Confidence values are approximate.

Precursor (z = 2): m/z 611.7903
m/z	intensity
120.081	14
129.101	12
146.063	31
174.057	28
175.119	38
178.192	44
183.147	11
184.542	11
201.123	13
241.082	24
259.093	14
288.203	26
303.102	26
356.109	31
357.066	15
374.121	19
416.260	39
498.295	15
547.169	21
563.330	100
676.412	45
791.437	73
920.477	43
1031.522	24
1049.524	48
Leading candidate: (ac)-MEEDLFQLR
Estimated confidence: very strong
Modifications: acetylation on the N-terminus
Formula: C53H83N13O18S
Monoisotopic mass: 1221.5700 Da
Precursor mass error: -3.2 ppm
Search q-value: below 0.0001
Source protein: Synaptic vesicle 2-related protein (SVOP, Q8N4V2)
Protein positions: 1-9
Species: Homo sapiens
Observed mass: 1221.566 Da
Order not fixed by the main ion series: none
Annotation: y1 = 175.119; y2 = 288.203; y3 = 416.260; y4 = 563.330; y5 = 676.412; y6 = 791.437; y7 = 920.477; y8 = 1049.524; b1 = 174.057; b2 = 303.102; b4 = 547.169; y8-18 = 1031.522; a1 = 146.063; EE-18 internal = 241.082; EE internal = 259.093; EED-18 internal = 356.109; EED internal = 374.121; imm F = 120.081

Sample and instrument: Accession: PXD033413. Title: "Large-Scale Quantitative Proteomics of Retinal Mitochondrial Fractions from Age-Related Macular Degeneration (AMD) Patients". The sample was prepared from Homo sapiens. Label-free quantitative proteomics of organelle (mitochondria)-enriched fractions of retinal pigment epithelium from human donor eyes, comparing donors without AMD (Minnesota Grading System stage 1) with donors with early AMD (stage 2). The aim is to find dysregulation of the RPE mitochondrial proteome during the transition from healthy aging to early AMD. The proteins had been digested by trypsin. Data were collected on Orbitrap Fusion Lumos.